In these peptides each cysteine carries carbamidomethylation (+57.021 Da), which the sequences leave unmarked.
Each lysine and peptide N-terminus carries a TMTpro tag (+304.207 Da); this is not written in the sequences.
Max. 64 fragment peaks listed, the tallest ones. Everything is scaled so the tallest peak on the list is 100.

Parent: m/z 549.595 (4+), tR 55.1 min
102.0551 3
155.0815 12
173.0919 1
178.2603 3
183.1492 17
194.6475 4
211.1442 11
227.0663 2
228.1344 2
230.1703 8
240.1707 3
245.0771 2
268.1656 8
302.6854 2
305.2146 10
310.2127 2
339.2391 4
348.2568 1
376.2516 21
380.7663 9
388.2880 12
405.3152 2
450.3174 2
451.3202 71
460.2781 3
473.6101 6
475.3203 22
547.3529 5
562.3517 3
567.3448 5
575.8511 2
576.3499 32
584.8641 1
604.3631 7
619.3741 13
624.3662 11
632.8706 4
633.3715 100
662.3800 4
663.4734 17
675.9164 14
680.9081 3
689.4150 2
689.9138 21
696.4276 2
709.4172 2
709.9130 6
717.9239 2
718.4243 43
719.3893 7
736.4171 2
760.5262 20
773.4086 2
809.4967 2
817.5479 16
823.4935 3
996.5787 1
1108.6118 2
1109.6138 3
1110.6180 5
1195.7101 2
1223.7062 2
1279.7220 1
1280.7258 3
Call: AVEDKNIGPLVK
Conf.: confident
Modified residues: only the fixed ones
Formula: C81[13C]21H174N18[15N]6O27
Calculated monoisotopic mass: 2194.3507 Da
Protein: NADH-ubiquinone oxidoreductase 75 kDa subunit, mitochondrial (Ndufs1, Q91VD9)
Location: 159-170
Taxon: Mus musculus
Order taken from the database: none
Assignments: [(102.06, "E immonium"), (155.08, "internal-GP"), (183.15, "internal-PL-CO"), (211.14, "internal-PL"), (227.07, "internal-ED-H2O"), (228.13, "internal-NI"), (245.08, "internal-ED"), (268.17, "internal-IGP"), (305.21, "tag ion"), (310.21, "internal-PLV"), (348.26, "a1"), (376.25, "b1"), (380.77, "y4²⁺"), (451.32, "y1"), (475.32, "b2"), (547.35, "internal-KN"), (567.34, "b5-H2O²⁺"), (576.35, "b5²⁺"), (604.36, "b3"), (624.37, "b6-H2O²⁺"), (633.37, "b6²⁺"), (662.38, "internal-DKN"), (663.47, "y3"), (680.91, "b7-H2O²⁺"), (689.91, "b7²⁺"), (709.42, "b8-H2O²⁺"), (709.91, "b8-NH3²⁺"), (718.42, "b8²⁺"), (719.39, "b4"), (760.53, "y4"), (817.55, "y5"), (823.49, "b10²⁺")]

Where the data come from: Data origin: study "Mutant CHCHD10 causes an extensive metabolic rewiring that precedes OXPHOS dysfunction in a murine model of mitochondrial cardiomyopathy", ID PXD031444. The sample originates from Mus musculus. The sample: material: heart. Digestion of the proteins employed trypsin. Instrument: Orbitrap Fusion Lumos; fragmentation: HCD.